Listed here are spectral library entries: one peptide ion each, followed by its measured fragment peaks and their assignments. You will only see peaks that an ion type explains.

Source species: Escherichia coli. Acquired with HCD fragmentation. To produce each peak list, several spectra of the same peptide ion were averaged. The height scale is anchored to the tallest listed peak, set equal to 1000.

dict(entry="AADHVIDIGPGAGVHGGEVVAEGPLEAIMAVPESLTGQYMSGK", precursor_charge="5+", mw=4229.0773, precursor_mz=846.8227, ions={1297.613: (1000, "y12"), 926.476: (772, "b20++"), 1055.024: (741, "b23++"), 876.939: (602, "b19++"), 649.310: (560, "y12++"), 871.399: (434, "y8"), 961.993: (434, "b21++"), 1026.512: (401, "b22++"), 770.351: (380, "y7"), 827.406: (314, "b18++"), 1071.515: (277, "y10"), 340.189: (181, "int(PLE)"), 494.236: (176, "b5"), 722.348: (166, "b7"), 291.167: (163, "y3"), 1260.135: (162, "b27++"), 411.224: (136, "int(PLEA)"), 984.485: (134, "y9"), 314.135: (131, "int(PES)"), 892.454: (128, "b9"), 640.305: (113, "y12-H2O++"), 1279.601: (110, "y12-H2O"), 607.320: (109, "b6"), 1200.557: (106, "y11"), 296.125: (106, "int(PES-H2O)"), 1224.623: (101, "b26++"), 816.742: (97, "b26+++"), 703.684: (89, "b23+++"), 840.422: (83, "b27+++"), 1046.020: (79, "b23-H2O++"), 1017.505: (78, "b22-H2O++"), 395.168: (78, "b4"), 466.241: (65, "a5")})
Probability: 99%